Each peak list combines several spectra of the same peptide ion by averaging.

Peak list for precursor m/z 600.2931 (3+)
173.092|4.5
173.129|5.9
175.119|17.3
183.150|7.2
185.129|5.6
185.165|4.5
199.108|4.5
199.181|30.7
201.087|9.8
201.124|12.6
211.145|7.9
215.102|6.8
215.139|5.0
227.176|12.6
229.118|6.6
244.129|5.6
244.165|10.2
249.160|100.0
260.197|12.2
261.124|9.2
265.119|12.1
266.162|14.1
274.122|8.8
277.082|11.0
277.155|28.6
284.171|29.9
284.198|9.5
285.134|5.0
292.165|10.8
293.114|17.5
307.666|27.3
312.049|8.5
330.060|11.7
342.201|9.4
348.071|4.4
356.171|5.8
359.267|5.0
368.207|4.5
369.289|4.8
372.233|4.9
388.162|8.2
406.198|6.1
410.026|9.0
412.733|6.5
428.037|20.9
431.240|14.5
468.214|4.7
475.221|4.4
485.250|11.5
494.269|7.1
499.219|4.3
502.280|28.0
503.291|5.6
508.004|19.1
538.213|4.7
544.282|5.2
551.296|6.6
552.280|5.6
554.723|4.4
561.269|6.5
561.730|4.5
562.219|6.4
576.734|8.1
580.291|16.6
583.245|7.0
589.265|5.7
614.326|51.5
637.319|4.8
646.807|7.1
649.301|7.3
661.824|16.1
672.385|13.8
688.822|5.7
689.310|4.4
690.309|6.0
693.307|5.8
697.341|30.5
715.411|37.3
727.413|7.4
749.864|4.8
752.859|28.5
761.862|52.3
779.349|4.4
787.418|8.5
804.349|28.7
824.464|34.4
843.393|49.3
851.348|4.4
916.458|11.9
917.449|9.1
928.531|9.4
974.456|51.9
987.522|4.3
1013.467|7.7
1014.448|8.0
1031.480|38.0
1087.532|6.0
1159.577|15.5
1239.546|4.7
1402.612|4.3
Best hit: IYEAYKDEDAVAFHK, probability 99%
Modifications: none; Chemical formula: C83H119N19O26; Calculated mass: 1797.8574 Da; Cleavages seen: 12 of 14
Annotated peaks: 249.16: a2+, 761.86: y13++, 843.39: y14++, 1031.48: y9+, 697.34: y12++, 284.17: y2+, 277.16: b2+, 752.86: y13-H2O++, 502.28: y4+, 293.11: int(YE), 580.29: y10++, 661.82: y11++, 1159.58: y10+, 431.24: y3+, 266.16: y2-H2O+, 672.39: y6+, 265.12: int(YE-CO), 916.46: y8+, 485.25: y4-NH3+, 292.17: int(YK), 201.09: int(EA), 917.45: y8+ iso1, 787.42: y7+, 1014.45: y9-NH3+, 1013.47: y9-H2O+, 649.30: b11++, 406.20: b3+, 356.17: int(AFH), 688.82: y12-NH3++, 244.13: int(KD), 503.29: y4+ iso1, 285.13: int(FH), 173.09: int(EA-CO)

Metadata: Biological source: Escherichia coli. Fragmentation was done with HCD.